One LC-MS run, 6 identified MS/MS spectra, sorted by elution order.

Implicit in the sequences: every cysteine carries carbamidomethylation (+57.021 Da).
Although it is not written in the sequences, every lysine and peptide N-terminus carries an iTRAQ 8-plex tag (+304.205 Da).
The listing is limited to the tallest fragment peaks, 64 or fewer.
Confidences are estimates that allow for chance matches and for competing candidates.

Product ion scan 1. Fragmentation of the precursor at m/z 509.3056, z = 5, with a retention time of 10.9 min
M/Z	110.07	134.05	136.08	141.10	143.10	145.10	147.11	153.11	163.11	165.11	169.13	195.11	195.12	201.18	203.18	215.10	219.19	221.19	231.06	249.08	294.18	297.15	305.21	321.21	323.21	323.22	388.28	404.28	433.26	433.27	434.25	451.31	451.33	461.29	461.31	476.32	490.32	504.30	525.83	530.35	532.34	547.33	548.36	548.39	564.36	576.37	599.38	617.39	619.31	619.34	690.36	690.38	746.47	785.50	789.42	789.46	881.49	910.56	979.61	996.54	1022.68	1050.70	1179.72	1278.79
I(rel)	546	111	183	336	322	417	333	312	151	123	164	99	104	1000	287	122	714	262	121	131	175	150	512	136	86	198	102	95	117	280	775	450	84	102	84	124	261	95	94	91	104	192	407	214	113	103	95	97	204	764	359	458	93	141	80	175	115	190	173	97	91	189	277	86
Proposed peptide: QADAVPPVPSKPAQPK
Estimated confidence: 0.90
Lower-ranked matches: n/a
Theoretical neutral mass: 2541.5047 Da
Precursor mass error: -5.1 ppm
From protein: Elongation factor 1-gamma (Ahy_A02g008663, A0A445EF60)
Protein's organism: Arachis hypogaea
What each peak is: b3 619.34; b4 690.38; y1 451.31; b1 433.27; b5 789.46; a2 476.32; b2 504.30

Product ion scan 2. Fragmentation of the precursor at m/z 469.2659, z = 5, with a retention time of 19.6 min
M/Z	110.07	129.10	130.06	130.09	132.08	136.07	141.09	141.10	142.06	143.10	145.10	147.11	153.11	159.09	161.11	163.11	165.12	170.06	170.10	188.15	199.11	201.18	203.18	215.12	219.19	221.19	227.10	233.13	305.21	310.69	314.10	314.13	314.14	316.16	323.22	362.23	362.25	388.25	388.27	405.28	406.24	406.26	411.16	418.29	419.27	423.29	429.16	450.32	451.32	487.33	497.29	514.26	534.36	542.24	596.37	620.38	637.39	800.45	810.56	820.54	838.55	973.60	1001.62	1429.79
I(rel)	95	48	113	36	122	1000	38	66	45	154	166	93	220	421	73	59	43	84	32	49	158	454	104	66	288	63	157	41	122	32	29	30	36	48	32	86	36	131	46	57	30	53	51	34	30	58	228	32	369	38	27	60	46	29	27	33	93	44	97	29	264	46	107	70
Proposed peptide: TKYPESDIYWK
Estimated confidence: 0.99
Lower-ranked matches: n/a
Theoretical neutral mass: 2341.3086 Da
Precursor mass error: -6.6 ppm
What each peak is: Imm-Y 136.07; Imm-W 159.09; y1 451.32; b2 838.55; int PESD 429.16; whole tag 305.21; b3 1001.62; a2 810.56; y2 637.39; b7 1429.79; b1 406.26; y3 800.45; y2-NH3 620.38; y2-NH3 2+ 310.69; int PESDI 542.24; b2-H2O 820.54

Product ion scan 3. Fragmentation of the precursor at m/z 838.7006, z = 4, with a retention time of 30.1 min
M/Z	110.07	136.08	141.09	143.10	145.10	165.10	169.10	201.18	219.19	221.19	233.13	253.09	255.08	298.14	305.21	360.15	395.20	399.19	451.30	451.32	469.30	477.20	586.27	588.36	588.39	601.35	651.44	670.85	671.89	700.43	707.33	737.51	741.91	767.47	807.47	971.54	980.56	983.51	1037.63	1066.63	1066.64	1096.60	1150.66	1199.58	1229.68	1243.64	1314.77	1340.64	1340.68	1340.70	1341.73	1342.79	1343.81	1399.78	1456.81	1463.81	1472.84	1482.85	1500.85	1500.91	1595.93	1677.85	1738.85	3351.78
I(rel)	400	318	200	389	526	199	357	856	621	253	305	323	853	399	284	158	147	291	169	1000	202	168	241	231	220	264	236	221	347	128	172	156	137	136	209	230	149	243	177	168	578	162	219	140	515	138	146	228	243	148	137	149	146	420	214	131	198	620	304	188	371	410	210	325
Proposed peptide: KAEEYLGTLPAETPYSEFEHK
Estimated confidence: 0.99
Lower-ranked matches: n/a
Theoretical neutral mass: 3350.7803 Da
Precursor mass error: -2.1 ppm
From protein: Sucrose synthase (Ahy_A01g001757, A0A445EPP4)
Protein's organism: Arachis hypogaea
What each peak is: y1 451.32; b8-H2O 1482.85; b4 1066.64; b5 1229.68; b7 1399.78; Imm-H 110.07; int PAE 298.14; b9-H2O 1595.93; b6 2+ 671.89; p 3351.78; Imm-Y 136.08; b8 1500.85; int PAET 399.19; y8 1340.68; y8 2+ 670.85; y12 1738.85; b9 2+ 807.47; b3 2+ 469.30; a8 1472.84; int PYSE 477.20; b1 737.51; b6 1342.79; y18-NH3 2+ 1199.58; y7 1243.64

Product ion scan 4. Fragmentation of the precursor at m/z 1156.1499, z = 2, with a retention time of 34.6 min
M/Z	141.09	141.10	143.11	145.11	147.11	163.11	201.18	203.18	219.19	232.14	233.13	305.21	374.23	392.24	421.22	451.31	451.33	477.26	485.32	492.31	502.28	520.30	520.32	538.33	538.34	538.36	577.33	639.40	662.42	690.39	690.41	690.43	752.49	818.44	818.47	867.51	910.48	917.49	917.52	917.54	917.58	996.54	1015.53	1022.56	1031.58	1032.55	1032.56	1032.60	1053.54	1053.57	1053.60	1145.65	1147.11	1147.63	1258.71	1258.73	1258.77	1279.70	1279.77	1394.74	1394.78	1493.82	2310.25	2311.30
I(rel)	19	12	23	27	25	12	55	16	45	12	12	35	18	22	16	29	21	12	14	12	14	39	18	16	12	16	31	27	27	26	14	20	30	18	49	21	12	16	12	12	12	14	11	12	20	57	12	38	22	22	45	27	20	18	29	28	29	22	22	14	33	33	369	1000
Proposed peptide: SQGLQVDLLGEDLTSK
Estimated confidence: 0.99
Lower-ranked matches: n/a
Theoretical neutral mass: 2310.2892 Da
Precursor mass error: -1.7 ppm
What each peak is: p 2311.30; b5 818.47; b2 520.30; whole tag 305.21; y10 1394.78; y11 1493.82; b3 577.33; y4 752.49; b9 1258.73; y3 639.40; b8 1145.65; a4 662.42; y9 1279.77; y7 1053.57; y5 867.51; p-NH3 2+ 1147.63; b2-H2O 502.28; y6 996.54; b4 690.41; b7 1032.56; y2 538.34; b6 917.54; a2 492.31; b7-NH3 1015.53

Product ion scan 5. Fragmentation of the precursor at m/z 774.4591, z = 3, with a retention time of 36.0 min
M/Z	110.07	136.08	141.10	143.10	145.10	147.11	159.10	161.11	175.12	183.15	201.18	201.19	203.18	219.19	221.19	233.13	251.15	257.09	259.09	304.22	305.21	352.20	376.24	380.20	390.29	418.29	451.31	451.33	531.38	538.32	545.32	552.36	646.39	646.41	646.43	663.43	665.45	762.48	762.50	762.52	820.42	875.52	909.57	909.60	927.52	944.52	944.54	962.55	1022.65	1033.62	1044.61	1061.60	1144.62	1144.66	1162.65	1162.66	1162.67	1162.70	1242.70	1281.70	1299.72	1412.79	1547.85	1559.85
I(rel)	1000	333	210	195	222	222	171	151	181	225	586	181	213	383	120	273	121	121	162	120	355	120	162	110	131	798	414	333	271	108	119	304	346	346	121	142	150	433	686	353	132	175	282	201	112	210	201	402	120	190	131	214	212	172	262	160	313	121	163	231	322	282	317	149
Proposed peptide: LLDQTSVTHLFPITK
Estimated confidence: 0.99
Lower-ranked matches: n/a
Theoretical neutral mass: 2320.3616 Da
Precursor mass error: -2.6 ppm
From protein: Proteasome subunit alpha type (Ahy_A01g004655, A0A445ANY1)
Protein's organism: Arachis hypogaea
What each peak is: Imm-H 110.07; b1 418.29; y4 762.50; b6 962.55; whole tag 305.21; b3 646.41; b9 1299.72; y2 552.36; y5 909.57; b10 1412.79; b2 531.38; b9-H2O 1281.70; b7 1061.60; b6-H2O 944.54; a7 1033.62; b5 875.52; b8-H2O 1144.66; b8 1162.66; y3 665.45; b11 1559.85; y6 1022.65; b14-NH3 2+ 927.52

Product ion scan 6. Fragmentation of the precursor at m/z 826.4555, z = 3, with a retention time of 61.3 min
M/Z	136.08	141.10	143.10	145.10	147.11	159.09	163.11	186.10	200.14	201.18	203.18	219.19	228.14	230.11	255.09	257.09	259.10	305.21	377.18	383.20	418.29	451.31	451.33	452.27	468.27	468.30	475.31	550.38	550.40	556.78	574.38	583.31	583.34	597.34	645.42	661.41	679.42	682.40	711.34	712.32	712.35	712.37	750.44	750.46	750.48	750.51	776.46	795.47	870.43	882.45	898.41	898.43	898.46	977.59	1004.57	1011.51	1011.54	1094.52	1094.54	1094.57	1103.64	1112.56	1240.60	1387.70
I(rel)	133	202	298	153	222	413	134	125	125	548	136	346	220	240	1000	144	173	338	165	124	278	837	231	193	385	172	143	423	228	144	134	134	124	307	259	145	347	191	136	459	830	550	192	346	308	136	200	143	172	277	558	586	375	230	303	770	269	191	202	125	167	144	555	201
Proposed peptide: YEDWITQFLNLAEVK
Estimated confidence: 0.99
Lower-ranked matches: n/a
Theoretical neutral mass: 2476.3463 Da
Precursor mass error: -0.7 ppm
From protein: Carboxypeptidase (Ahy_B04g070834, A0A444ZJ69)
Protein's organism: Arachis hypogaea
What each peak is: y1 451.31; b3 712.35; b5 1011.51; b4 898.43; b7 1240.60; y2 550.38; Imm-W 159.09; b1 468.27; y3 679.42; y4 750.46; y6 977.59; b6-H2O 1094.54; b8 1387.70; a4 870.43; int TQF 377.18; y3-H2O 661.41; b6 1112.56; Imm-Y 136.08

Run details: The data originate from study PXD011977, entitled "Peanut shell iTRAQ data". The sample originates from Arachis hypogaea. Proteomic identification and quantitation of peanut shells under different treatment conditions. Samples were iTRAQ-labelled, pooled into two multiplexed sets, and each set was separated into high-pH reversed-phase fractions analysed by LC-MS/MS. Conditions of this sample: run type: fraction series; material: shell; extract: high-pH reversed-phase peptide fraction; itraq channels: mixed treatment conditions. Cleavage enzyme: trypsin. The instrument in this experiment was TripleTOF 5600.